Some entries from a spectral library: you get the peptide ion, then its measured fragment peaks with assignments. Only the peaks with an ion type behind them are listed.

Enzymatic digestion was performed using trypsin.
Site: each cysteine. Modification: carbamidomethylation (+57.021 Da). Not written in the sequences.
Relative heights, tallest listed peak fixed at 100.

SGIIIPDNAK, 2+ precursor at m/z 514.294
84.082	14	Imm-K-NH3
86.097	100	Imm-L/I
129.102	20	y1-H2O
130.086	8	y1-NH3
145.061	2	b2
147.113	11	y1
200.139	3	y2-H2O
201.124	3	y2-NH3
230.150	2	a3
258.145	17	b3
327.127	3	int PDN
332.192	2	y3
371.230	6	b4
544.273	29	y5
657.357	13	y6
770.445	2	y7
Posterior probability: 0.99